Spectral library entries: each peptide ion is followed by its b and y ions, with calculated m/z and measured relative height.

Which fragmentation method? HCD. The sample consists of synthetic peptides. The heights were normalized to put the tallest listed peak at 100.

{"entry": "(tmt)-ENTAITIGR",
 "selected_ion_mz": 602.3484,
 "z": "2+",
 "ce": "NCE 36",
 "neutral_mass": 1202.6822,
 "moz": [175.119,232.140,345.224,359.213,446.272,473.256,559.356,574.303,630.393,645.341,731.441,758.425,845.484,859.472,972.556,1029.578],
 "ab": [49,12,9,25,15,16,10,40,15,100,18,62,40,49,5,19],
 "ion": ["y1","y2","y3","b1","y4","b2","y5","b3","y6","b4","y7","b5","y8","b6","b7","b8"]}

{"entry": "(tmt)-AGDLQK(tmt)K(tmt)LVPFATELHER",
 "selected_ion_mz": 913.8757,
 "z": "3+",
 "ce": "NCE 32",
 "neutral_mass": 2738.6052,
 "moz": [120.081,175.119,301.207,304.162,441.220,473.256,536.332,550.280,554.305,586.340,683.347,714.398,714.961,771.503,784.395,821.037,834.985,855.432,943.098,978.616,1002.500,1071.656,1077.644,1093.661,1099.553,1134.186,1150.203,1198.621,1220.210,1283.254],
 "ab": [4,57,7,5,5,35,2,4,22,3,2,4,32,59,3,100,3,5,4,4,4,3,3,7,57,17,4,6,3,7],
 "ion": ["imm. F","y1","b1","y2","y3","b3","b6 2+","y9 2+","y4","b4","y5","b5","b7 2+","b8 2+","y6","b9 2+","y12 2+","y7","b11 2+","b12 2+","y8","b6","y14 2+","b14 2+","y9","y15 2+","b15 2+","y10","y17 2+","b17 2+"]}

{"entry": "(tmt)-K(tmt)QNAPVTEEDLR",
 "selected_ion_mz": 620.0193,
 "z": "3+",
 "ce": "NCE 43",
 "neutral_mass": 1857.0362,
 "moz": [175.119,288.203,294.218,358.247,403.230,415.268,450.787,499.313,532.273,548.848,587.428,599.371,661.315,663.893,728.414,762.363,785.927,829.530,842.470,861.431,900.567,958.484,1029.521,1143.564],
 "ab": [28,100,5,8,4,39,27,8,4,11,5,5,1,4,1,5,4,5,1,2,3,8,2,1],
 "ion": ["y1","y2","b1 2+","b2 2+","y3","b3 2+","b4 2+","b5 2+","y4","b6 2+","b1","b7 2+","y5","b8 2+","b9 2+","y6","b10 2+","b3","b11 2+","y7","b4","y8","y9","y10"]}

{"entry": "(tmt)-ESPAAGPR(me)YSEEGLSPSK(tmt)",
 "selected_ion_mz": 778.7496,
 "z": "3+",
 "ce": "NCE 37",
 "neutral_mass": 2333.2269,
 "moz": [280.684,359.213,376.276,446.245,463.308,505.285,560.361,614.335,647.393,685.372,694.854,742.393,759.375,787.886,796.928,817.498,825.438,844.428,860.957,887.944,936.470,945.002,946.541,979.987,988.518,1075.583,1162.615,1325.679,1687.849,1774.881],
 "ab": [10,56,25,38,12,9,100,21,53,25,16,38,22,15,6,33,9,17,7,34,8,42,17,10,52,7,14,8,8,6],
 "ion": ["y3 2+","b1","y1","b2","y2","b8 2+","y3","b4","y4","b5","b11 2+","b6","b12 2+","b13 2+","y12 2+","y6","y13 2+","b14 2+","y14 2+","b15 2+","b16 2+","y16 2+","y7","b17 2+","y17 2+","y8","y9","y10","b14","b15"]}

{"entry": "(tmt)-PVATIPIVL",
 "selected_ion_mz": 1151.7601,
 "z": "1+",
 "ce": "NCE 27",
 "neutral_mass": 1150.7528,
 "moz": [426.291,441.307,497.328,598.376,711.460,808.513,921.597,1020.665],
 "ab": [6,3,8,26,100,2,11,16],
 "ion": ["b2","y4","b3","b4","b5","b6","b7","b8"]}

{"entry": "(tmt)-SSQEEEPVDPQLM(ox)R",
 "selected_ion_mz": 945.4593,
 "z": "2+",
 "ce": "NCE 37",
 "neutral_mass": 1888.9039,
 "moz": [175.119,317.202,404.234,532.293,660.350,661.335,790.378,919.421,1016.473,1115.542,1229.583,1230.569],
 "ab": [27,20,17,20,47,37,47,77,10,13,3,100],
 "ion": ["y1","b1","b2","b3","y5","b4","b5","b6","b7","b8","y10","b9"]}

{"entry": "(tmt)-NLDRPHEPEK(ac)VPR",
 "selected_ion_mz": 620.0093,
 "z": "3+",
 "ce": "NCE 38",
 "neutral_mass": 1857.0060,
 "moz": [175.119,272.172,344.213,364.716,371.240,384.224,457.297,481.772,541.346,546.293,565.801,572.324,643.852,659.341,744.394,767.441,793.928,842.454,896.484,1130.595],
 "ab": [41,27,15,37,6,11,11,14,28,25,10,51,39,30,56,100,26,9,14,17],
 "ion": ["y1","y2","b1","b4 2+","y3","y6 2+","b2","b6 2+","y4","b7 2+","y9 2+","b3","y10 2+","b9 2+","b10 2+","y6","b11 2+","b12 2+","y7","y9"]}

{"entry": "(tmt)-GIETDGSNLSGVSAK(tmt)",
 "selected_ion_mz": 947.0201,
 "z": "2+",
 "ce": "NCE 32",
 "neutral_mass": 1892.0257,
 "moz": [287.192,376.276,400.276,447.313,529.318,534.345,630.366,633.413,690.435,745.393,747.386,777.467,802.414,889.446,890.551,1003.489,1004.594,1091.626,1116.573,1148.647,1203.605,1260.627,1263.674,1359.695,1364.722,1446.727,1493.765,1517.765,1606.849],
 "ab": [12,38,20,20,31,45,16,7,19,100,2,30,7,9,9,18,6,5,17,68,12,12,13,18,19,9,11,8,2],
 "ion": ["b1","y1","b2","y2","b3","y3","b4","y4","y5","b5","y13 2+","y6","b6","b7","y7","b8","y8","y9","b9","y10","b10","b11","y11","b12","y12","b13","y13","b14","y14"]}

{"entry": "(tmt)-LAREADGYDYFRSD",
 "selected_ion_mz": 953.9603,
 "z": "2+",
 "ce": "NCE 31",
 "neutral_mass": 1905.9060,
 "moz": [343.254,414.291,570.393,610.809,687.310,692.341,699.435,765.875,802.337,843.925,885.499,887.442,1022.421,1137.448,1220.611,1337.528],
 "ab": [5,2,6,9,75,4,4,3,4,26,100,24,80,3,48,5],
 "ion": ["b1","b2","b3","b9 2+","y5","b10 2+","b4","b11 2+","y6","b12 2+","b6","b13 2+","y8","y9","b9","y11"]}